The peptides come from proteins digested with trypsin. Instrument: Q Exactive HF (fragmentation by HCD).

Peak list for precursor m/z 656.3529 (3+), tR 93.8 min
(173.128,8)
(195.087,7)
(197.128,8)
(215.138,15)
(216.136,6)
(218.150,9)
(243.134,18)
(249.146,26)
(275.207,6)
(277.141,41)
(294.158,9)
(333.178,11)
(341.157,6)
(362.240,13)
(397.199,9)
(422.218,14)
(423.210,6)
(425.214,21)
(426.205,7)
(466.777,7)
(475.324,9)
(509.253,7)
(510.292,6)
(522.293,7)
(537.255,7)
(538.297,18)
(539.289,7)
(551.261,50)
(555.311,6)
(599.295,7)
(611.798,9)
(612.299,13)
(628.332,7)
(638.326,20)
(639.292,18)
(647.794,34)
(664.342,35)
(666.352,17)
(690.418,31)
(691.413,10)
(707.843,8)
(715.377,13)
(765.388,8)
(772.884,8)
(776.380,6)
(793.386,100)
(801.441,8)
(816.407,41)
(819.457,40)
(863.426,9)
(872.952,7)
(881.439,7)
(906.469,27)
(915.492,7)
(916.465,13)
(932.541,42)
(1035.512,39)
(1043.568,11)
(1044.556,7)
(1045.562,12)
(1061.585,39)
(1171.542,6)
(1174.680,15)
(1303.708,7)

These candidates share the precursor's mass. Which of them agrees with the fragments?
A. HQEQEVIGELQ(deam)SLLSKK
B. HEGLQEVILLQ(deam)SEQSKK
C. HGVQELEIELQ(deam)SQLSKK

The answer is C.

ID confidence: 98%
Identified fragments: {"195.087": "b2", "215.138": "internal-EL-CO", "216.136": "internal-SK", "243.134": "internal-EL", "275.207": "y2", "294.158": "b3", "362.240": "y3", "397.199": "b7++", "422.218": "b4", "466.777": "y8++", "475.324": "y4", "509.253": "b9-H2O++", "522.293": "y9-H2O++", "551.261": "b5", "664.342": "b6", "690.418": "y6", "765.388": "a7", "793.386": "b7", "801.441": "y7-H2O", "819.457": "y7", "906.469": "b8", "915.492": "y16++", "932.541": "y8", "1035.512": "b9", "1043.568": "y9-H2O", "1044.556": "y9-NH3", "1061.585": "y9", "1174.680": "y10", "1303.708": "y11"}